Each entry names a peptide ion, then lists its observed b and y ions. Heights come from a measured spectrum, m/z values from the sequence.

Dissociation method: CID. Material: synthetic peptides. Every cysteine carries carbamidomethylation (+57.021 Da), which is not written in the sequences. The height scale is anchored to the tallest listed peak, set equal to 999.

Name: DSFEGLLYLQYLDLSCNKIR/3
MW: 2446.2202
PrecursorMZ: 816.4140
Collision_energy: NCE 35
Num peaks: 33
288.203 2 y2+
350.135 18 b3+
389.205 7 y6++
416.298 4 y3+
445.747 8 y7++
479.177 61 b4+
503.261 19 y8++
530.341 3 y4+
536.199 23 b5+
641.335 26 y10++
649.283 112 b6+
690.372 4 y5+
705.364 82 y11++
762.367 436 b7+
777.404 7 y6+
843.438 947 y13++
890.488 19 y7+
899.980 999 y14++
925.430 46 b8+
956.522 250 y15++
1005.515 5 y8+
1038.514 26 b9+
1080.520 4 b18++
1118.599 2 y9+
1166.573 6 b10+
1166.604 6 y19++
1281.662 1 y10+
1329.636 2 b11+
1409.721 1 y11+
1442.720 3 b12+
1522.805 1 y12+
1557.747 1 b13+
1670.831 1 b14+

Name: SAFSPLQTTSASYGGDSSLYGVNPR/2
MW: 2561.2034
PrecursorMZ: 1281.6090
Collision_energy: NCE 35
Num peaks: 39
386.215 313 y3+
393.177 13 b4+
485.283 50 y4+
490.230 10 b5+
542.305 598 y5+
603.314 48 b6+
611.297 21 y12++
705.368 520 y6+
731.372 87 b7+
736.344 5 y14++
815.379 86 y16++
818.452 200 y7+
832.420 63 b8+
905.484 242 y8+
916.427 136 y18++
933.468 100 b9+
992.516 460 y9+
1020.500 100 b10+
1036.998 36 y20++
1091.537 214 b11+
1107.543 159 y10+
1129.040 72 y22++
1164.564 286 y11+
1178.569 147 b12+
1221.586 999 y12+
1341.632 101 b13+
1384.649 459 y13+
1398.654 40 b14+
1455.675 60 b15+
1471.681 815 y14+
1542.718 320 y15+
1570.702 127 b16+
1629.750 397 y16+
1657.734 40 b17+
1730.798 253 y17+
1744.766 28 b18+
1831.846 237 y18+
1857.850 53 b19+
1959.904 56 y19+

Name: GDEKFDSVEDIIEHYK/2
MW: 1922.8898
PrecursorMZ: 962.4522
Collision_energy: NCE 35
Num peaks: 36
302.098 8 b3+
310.176 33 y2+
430.193 36 b4+
447.235 97 y3+
504.219 9 b9++
573.295 8 y9++
576.278 99 y4+
577.262 119 b5+
618.275 6 b11++
674.325 32 y11++
689.362 146 y5+
692.289 206 b6+
739.338 27 b13++
747.859 39 y12++
779.321 44 b7+
802.446 247 y6+
807.868 91 b14++
811.907 202 y13++
876.428 999 y14++
878.389 130 b8+
889.399 220 b15++
917.473 204 y7+
933.941 56 y15++
1007.432 70 b9+
1046.515 236 y8+
1122.459 143 b10+
1145.584 81 y9+
1232.616 317 y10+
1235.543 91 b11+
1347.643 266 y11+
1348.627 296 b12+
1477.669 126 b13+
1494.711 222 y12+
1614.728 91 b14+
1751.849 2 y14+
1777.792 12 b15+

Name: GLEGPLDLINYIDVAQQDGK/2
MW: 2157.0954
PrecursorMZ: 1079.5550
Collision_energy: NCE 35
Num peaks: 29
319.161 28 y3+
447.220 65 y4+
454.230 20 b5+
575.278 109 y5+
646.315 372 y6+
682.341 46 b7+
682.346 46 y12++
745.384 343 y7+
795.425 159 b8+
852.944 59 y15++
860.411 630 y8+
901.470 249 y16++
908.509 248 b9+
929.981 462 y17++
973.495 436 y9+
994.502 313 y18++
1022.552 137 b10+
1136.558 251 y10+
1185.615 171 b11+
1250.601 999 y11+
1298.699 320 b12+
1363.685 434 y12+
1413.726 123 b13+
1476.769 248 y13+
1512.794 372 b14+
1583.832 121 b15+
1591.796 129 y14+
1801.933 40 y16+
1839.949 12 b17+

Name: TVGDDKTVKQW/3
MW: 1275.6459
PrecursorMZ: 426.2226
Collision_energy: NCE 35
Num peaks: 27
201.123 276 b2+
205.097 15 y1+
231.129 1 y3++
258.145 3 b3+
280.663 3 y4++
308.650 7 b6++
331.187 22 y5++
333.156 12 y2+
359.174 4 b7++
373.172 48 b4+
395.235 20 y6++
408.709 14 b8++
461.251 20 y3+
472.756 4 b9++
488.199 13 b5+
510.261 12 y8++
536.785 22 b10++
538.772 999 y9++
560.319 16 y4+
588.306 79 y10++
616.294 23 b6+
661.367 19 y5+
717.341 3 b7+
789.462 1 y6+
816.410 1 b8+
904.489 1 y7+
944.505 2 b9+

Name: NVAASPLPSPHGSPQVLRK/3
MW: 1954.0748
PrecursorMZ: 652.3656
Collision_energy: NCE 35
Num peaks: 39
214.119 63 b2+
258.187 3 y4++
285.156 62 b3+
303.214 3 y2+
322.216 2 y5++
356.193 39 b4+
414.259 2 y7++
416.298 4 y3+
443.225 77 b5+
511.299 9 y9++
515.366 5 y4+
536.283 4 b11++
540.278 4 b6+
559.825 59 y10++
603.341 10 y11++
643.425 101 y5+
651.867 1 y12++
653.362 1 b7+
708.410 6 y13++
720.865 1 b15++
740.478 8 y6+
750.414 4 b8+
756.936 510 y14++
770.399 5 b16++
800.452 333 y15++
826.941 27 b17++
827.510 27 y7+
835.970 328 y16++
871.489 999 y17++
884.531 10 y8+
904.992 8 b18++
921.023 3 y18++
934.499 1 b10+
1021.590 4 y9+
1071.558 2 b11+
1118.643 5 y10+
1128.580 2 b12+
1205.675 3 y11+
1215.612 1 b13+